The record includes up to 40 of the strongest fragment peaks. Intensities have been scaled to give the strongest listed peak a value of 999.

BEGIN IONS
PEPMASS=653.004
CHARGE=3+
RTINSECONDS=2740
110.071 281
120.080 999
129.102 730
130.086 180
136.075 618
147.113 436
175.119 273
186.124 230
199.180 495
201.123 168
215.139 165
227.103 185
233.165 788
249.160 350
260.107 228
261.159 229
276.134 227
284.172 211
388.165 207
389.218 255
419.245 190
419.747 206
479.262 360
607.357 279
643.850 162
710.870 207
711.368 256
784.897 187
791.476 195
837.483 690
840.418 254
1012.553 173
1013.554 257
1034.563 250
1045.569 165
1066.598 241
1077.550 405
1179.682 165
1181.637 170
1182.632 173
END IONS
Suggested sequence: LFQMQQFDQALKGFQK - 0.99
Modified residues: none
Chemical formula: C90H137N23O24S
Theoretical neutral mass: 1955.9928 Da
Share of listed intensity explained: 50%
Bond coverage: 8 of 15
Precursor neutral mass: 1955.990 Da
Fragment ions: 120.08 imm. F | 129.10 y1-H2O | 130.09 y1-NH3 | 147.11 y1 | 233.17 a2 | 261.16 b2 | 388.17 internal QMQ | 389.22 b3 | 479.26 y4 | 607.36 y5 | 710.87 y12-NH3 2+ | 711.37 y12-NH3 2+ isotope | 784.90 y13 2+ | 791.48 y7 | 840.42 y14-NH3 2+ | 1034.56 y9 | 1181.64 y10 | 1182.63 y10 isotope

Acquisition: The analysed material came from Prevotella intermedia ATCC 25611 = DSM 20706. The sample: strain: ATCC 25611; medium: brain-heart infusion and tryptic soy broth with hemin, vitamin K and cysteine; time: 24 h growth. Cleaved with trypsin. Spectra were acquired on Orbitrap Fusion Lumos.